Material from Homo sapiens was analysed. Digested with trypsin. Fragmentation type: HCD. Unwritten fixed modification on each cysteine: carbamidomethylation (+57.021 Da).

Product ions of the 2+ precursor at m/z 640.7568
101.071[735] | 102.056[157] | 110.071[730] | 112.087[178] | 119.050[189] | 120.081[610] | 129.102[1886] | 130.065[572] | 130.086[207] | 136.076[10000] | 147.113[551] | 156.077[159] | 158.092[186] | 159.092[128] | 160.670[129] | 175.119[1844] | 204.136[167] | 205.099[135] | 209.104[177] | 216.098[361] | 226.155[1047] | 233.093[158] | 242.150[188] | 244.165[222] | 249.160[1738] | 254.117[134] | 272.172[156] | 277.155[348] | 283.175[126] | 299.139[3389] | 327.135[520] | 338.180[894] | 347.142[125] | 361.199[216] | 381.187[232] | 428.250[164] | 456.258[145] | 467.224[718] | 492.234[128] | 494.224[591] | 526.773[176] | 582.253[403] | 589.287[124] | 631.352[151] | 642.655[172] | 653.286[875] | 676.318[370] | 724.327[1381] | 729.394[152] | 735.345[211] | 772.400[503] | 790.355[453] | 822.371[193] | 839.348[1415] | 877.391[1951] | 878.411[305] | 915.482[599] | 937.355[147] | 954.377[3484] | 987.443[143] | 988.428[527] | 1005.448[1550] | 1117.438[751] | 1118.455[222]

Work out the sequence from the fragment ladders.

The precursor ion at m/z 640.7568 carries charge 2+, so its neutral mass is 1279.499 Da.

Reading the y ions from the C-terminus, with water plus a proton (19.018) as the start:
y1 175.119: +156.101 = R
y2 338.180: +163.061 = Y
y3 467.224: +129.044 = E
y4 582.253: +115.029 = D
y5 653.286: +71.033 = A
y6 724.327: +71.041 = A
y7 839.348: +115.021 = D
y8 954.377: +115.029 = D
y9 1117.438: +163.061 = Y
From the last y ion up to MH+: 163.07 = Y

The matched sequence, YYDDAADEYR, has a theoretical mass of 1279.499 Da.

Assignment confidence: 99%
Fragment matches:
- 175.119: y1+
- 338.180: y2+
- 467.224: y3+
- 582.253: y4+
- 653.286: y5+
- 724.327: y6+
- 839.348: y7+
- 954.377: y8+
- 1117.438: y9+
- 327.135: b2+
- 158.092: y1-NH3+
- 937.355: y8-NH3+
- 299.139: a2+
- 102.056: imm. E
- 112.087: imm. R-NH3
- 136.076: imm. Y